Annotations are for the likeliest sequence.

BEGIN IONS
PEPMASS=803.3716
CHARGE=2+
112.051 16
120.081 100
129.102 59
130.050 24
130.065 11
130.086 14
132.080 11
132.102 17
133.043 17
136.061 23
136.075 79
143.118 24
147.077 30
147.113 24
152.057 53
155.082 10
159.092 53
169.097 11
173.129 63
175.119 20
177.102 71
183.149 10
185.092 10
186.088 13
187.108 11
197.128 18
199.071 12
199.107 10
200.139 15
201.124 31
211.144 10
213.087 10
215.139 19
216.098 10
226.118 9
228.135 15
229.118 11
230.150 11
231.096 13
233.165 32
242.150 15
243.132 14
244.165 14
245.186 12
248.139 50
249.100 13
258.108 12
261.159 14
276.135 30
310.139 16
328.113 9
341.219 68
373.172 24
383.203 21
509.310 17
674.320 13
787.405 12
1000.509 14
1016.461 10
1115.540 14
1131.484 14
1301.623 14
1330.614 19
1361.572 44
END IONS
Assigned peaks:
m/z 147.113: y1 +K
m/z 244.165: y2 +P
m/z 341.219: y3 +P
m/z 509.310: y5 +PA
m/z 1330.614: y12
m/z 276.135: b2 +(+57.02)-FA
m/z 129.102: y1-H2O
m/z 130.086: y1-NH3
m/z 177.102: a1
m/z 248.139: a2
m/z 120.081: imm(F)
m/z 133.043: imm(C(cam))
Peptide: (+57.02)-FAFDAC(+57.02)NDVPAPPK (35%)
Observed mass: 1604.729 Da

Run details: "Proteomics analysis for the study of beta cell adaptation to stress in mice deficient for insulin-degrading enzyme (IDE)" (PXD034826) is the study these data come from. The biological material was derived from Mus musculus. Digestion: trypsin. Run on timsTOF. Where isotope peaks gave a fragment's charge, it was converted to its singly charged m/z.